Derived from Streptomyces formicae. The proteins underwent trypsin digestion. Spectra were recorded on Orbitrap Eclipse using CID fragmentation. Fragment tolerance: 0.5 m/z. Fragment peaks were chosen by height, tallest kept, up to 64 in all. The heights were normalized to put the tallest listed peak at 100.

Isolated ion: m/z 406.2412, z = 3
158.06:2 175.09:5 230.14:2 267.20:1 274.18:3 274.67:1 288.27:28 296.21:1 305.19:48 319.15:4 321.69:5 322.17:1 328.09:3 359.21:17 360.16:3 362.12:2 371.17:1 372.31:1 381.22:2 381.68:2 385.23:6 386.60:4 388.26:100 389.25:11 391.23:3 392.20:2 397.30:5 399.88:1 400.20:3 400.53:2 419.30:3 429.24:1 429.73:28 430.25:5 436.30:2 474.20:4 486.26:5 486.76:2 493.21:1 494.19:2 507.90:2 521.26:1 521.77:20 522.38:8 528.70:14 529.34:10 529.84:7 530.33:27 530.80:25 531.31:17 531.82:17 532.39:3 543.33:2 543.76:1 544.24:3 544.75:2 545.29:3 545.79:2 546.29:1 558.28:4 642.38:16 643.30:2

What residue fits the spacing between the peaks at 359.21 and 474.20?
Observed difference: 114.99. Matching residue: aspartate (D). Residue mass: 115.03.

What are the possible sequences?
(tmtpro)-GGRPADLAR (99%)

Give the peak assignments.
288.27	b3^2
429.73	b6^2
521.77	b8^2
359.21	y3
642.38	y6
486.26	b7^2
175.09	y1
321.69	y6^2
558.28	b3-NH3
474.20	y4
360.16	y3 iso1
643.30	y6 iso1